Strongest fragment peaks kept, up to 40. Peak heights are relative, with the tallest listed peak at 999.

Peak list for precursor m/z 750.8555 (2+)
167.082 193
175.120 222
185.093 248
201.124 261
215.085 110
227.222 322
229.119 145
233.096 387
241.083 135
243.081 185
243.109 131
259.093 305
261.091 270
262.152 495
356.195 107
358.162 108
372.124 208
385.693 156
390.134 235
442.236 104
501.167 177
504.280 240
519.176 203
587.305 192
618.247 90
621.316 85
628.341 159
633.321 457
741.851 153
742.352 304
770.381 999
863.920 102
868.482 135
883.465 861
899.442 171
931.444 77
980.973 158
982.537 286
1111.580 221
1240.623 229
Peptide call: EMEEVLHELESR 99%
PTMs: none
Chemical formula: C62H101N17O24S
Calculated monoisotopic mass: 1499.6926 Da
Intensity explained: 74%
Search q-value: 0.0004
Protein's organism: Danio rerio
Measured neutral mass: 1499.696 Da
Termini: one end was not made by the enzyme
Peak annotations:
167.082 193 unknown
175.120 222 y1
185.093 248 unknown
201.124 261 int. EV-CO
215.085 110 unknown
227.222 322 unknown
229.119 145 int. EV
233.096 387 a2
241.083 135 int. EE-H2O
243.081 185 b2-H2O
243.109 131 unknown
259.093 305 int. EE
261.091 270 b2
262.152 495 y2
356.195 107 unknown
358.162 108 int. EEV
372.124 208 b3-H2O
385.693 156 y6²⁺
390.134 235 b3
442.236 104 y7²⁺
501.167 177 b4-H2O
504.280 240 y4
519.176 203 b4
587.305 192 unknown
618.247 90 b5
621.316 85 unknown
628.341 159 unknown
633.321 457 y5
741.851 153 precursor-H2O²⁺
742.352 304 unknown
770.381 999 y6
863.920 102 unknown
868.482 135 unknown
883.465 861 y7
899.442 171 unknown
931.444 77 unknown
980.973 158 unknown
982.537 286 y8
1111.580 221 y9
1240.623 229 y10

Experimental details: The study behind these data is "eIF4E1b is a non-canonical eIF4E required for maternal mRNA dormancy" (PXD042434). The sample originates from Danio rerio. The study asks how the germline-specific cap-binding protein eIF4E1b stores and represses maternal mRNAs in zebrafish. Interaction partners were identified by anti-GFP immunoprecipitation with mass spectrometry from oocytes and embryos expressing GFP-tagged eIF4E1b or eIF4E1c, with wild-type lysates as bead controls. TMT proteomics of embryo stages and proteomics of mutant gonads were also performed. Digestion: trypsin. Fragmentation used: HCD.